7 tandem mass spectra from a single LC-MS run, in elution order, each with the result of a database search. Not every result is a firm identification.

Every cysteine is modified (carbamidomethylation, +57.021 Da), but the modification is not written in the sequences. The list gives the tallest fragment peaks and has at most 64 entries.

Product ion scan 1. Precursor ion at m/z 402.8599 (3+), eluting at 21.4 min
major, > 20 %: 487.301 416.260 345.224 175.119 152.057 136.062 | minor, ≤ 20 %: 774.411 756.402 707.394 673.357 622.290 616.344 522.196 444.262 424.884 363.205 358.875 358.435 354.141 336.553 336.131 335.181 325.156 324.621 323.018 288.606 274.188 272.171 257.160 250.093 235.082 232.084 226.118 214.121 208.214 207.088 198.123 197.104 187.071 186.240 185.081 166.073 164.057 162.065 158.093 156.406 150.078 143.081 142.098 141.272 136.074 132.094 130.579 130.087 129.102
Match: KS(ph)HTGEAAAVR, 95%
PTMs: phosphorylation on S2
Molecular formula: C46H80N17O19P
Bonds covered: 8 of 10
Source protein: Bcl-2-like protein 13 (Bcl2l13, P59017)
Residues: 386-396
Stretches of unproven order: K1-H3
Assigned peaks:
- 175.119: y1
- 416.260: y4
- 487.301: y5
- 345.224: y3
- 673.357: y7
- 274.188: y2
- 257.160: y2-NH3
- 158.093: y1-NH3
- 616.344: y6
- 774.411: y8
- 622.290: b6-H3PO4
- 756.402: y8-H2O
- 214.121: internal-AAA
- 143.081: internal-AA
- 335.181: b3-H3PO4
- 198.123: b2-H3PO4
- 187.071: internal-GE

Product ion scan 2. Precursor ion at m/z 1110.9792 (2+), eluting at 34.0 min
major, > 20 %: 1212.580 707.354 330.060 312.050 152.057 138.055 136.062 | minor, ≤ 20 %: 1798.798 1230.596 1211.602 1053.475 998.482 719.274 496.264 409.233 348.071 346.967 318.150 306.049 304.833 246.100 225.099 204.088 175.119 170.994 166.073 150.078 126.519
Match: HSTPSNSSNPSGPPS(ph)PNSPHR, 70% or HSTPSNSSNPS(ph)GPPSPNSPHR, 10%
Positional isomers that this scan does not fully resolve.
Assigned peaks for the first candidate:
- 707.354: y6
- 1211.602: y12-H3PO4
- 175.119: y1
- 225.099: b2
- 409.233: y3
- 496.264: y4

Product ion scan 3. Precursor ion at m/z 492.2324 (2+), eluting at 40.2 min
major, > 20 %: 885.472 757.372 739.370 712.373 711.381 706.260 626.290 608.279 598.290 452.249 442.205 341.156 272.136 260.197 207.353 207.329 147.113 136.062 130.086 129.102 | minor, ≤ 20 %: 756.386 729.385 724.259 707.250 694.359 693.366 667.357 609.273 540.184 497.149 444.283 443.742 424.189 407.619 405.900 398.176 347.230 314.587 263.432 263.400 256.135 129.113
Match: RDS(ph)TPSLK, 55% or RDST(ph)PSLK, 40%
Positional isomers that this scan does not fully resolve.
Source protein: Low density lipoprotein receptor adapter protein 1 (Ldlrap1, Q8C142)
Residues: 196-203
Assigned peaks for the first candidate:
- 626.290: b6-H3PO4
- 442.205: b4-H3PO4
- 147.113: y1
- 130.086: y1-NH3
- 129.102: y1-H2O
- 706.260: b6-H2O
- 272.136: b2
- 341.156: b3-H3PO4
- 739.370: b7-H3PO4
- 260.197: y2
- 729.385: y7-H3PO4
- 444.283: y4
- 540.184: b4
- 129.113: a1
- 347.230: y3

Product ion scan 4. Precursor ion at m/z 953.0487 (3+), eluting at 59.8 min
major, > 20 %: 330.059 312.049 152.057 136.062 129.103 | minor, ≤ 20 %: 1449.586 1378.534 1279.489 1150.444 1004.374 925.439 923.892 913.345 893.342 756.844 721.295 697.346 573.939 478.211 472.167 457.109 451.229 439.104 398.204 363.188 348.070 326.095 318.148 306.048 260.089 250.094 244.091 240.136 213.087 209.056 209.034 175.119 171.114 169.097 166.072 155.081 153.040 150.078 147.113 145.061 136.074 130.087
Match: SGDET(ph)PGSEAPGDKAVEEQGDDQDSEK, 85% or SGDETPGS(ph)EAPGDKAVEEQGDDQDSEK, 10%
Positional isomers that this scan does not fully resolve.
PTMs: phosphorylation on T5
Molecular formula: C109H170N31O57P
Bonds covered: 12 of 26
Source protein: Heterogeneous nuclear ribonucleoprotein U-like protein 2 (Hnrnpul2, Q00PI9)
Residues: 159-185
Stretches of unproven order: S1-G2, E4-A10, P11-K14, E18-Q19, G20-D21, D22-Q23, S25-E26
Assigned peaks for the first candidate:
- 129.103: y1-H2O
- 1279.489: y11
- 893.342: y8
- 260.089: b3
- 1449.586: y13
- 923.892: y17++
- 913.345: b10-H3PO4
- 1150.444: y10
- 1378.534: y12
- 147.113: y1
- 363.188: y3
- 478.211: y4
- 721.295: y6
- 398.204: internal-PGDK
- 472.167: b5-H3PO4
- 1004.374: y9-NH3
- 145.061: b2
- 130.087: y1-NH3

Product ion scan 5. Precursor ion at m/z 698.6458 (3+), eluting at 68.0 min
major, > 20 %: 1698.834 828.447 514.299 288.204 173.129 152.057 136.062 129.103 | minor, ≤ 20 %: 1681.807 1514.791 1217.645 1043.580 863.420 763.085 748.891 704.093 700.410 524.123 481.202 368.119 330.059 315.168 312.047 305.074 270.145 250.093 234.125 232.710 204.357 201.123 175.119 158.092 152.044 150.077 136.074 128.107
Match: TVS(ph)DNS(ph)LSSSKEGKPELR, 80%
Assigned peaks:
- 173.129: a2
- 514.299: y4
- 828.447: y7
- 288.204: y2
- 1217.645: y11
- 175.119: y1
- 201.123: b2
- 1043.580: y9
- 270.145: b3-H3PO4
- 368.119: b3
- 315.168: internal-KEG
- 158.092: y1-NH3

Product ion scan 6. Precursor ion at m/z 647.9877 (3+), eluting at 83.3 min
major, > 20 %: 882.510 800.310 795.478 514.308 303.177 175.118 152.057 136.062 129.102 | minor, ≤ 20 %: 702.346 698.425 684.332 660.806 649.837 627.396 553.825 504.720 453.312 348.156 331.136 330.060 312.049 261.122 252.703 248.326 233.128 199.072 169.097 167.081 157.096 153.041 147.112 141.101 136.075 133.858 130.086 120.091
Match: KSS(ph)SSSGVPYSPAIPNKR, 20% or KS(ph)SSSSGVPYSPAIPNKR, 20% or KSSS(ph)SSGVPYSPAIPNKR, 15% or KSSSS(ph)SGVPYSPAIPNKR, 15%
Positional isomers that this scan does not fully resolve.
Assigned peaks for the first candidate:
- 795.478: y7
- 514.308: y4
- 882.510: y8
- 129.102: internal-GV-CO
- 800.310: b8
- 175.118: y1
- 233.128: internal-PY-CO
- 348.156: internal-PYS
- 136.075: imm. Y
- 261.122: internal-PY
- 627.396: y5
- 702.346: b8-H3PO4
- 698.425: y6
- 169.097: internal-PA
- 141.101: internal-PA-CO
- 157.096: internal-GV

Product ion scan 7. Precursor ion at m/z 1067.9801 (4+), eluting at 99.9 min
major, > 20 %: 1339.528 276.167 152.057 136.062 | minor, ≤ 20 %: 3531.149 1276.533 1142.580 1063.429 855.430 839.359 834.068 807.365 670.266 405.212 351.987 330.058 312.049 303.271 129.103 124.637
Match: KPSELNGEASKSQEMVHLVNKEPSET(ph)PDQCM(ox)TADETR, 25% or KPSELNGEASKSQEMVHLVNKEPS(ph)ETPDQCM(ox)TADETR, 10% or KPSELNGEAS(ph)KSQEMVHLVNKEPSETPDQCM(ox)TADETR, 10% or KPSELNGEASKS(ph)QEMVHLVNKEPSETPDQCM(ox)TADETR, 10%
Positional isomers that this scan does not fully resolve.
Assigned peaks for the first candidate:
- 1339.528: y11
- 276.167: y2
- 405.212: y3
- 670.266: y11++
- 855.430: b8
- 839.359: y7

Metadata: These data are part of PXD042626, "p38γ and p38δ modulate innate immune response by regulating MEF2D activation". Taxonomy: Mus musculus. Digestion was done with trypsin. Instrument of acquisition: Q Exactive HF.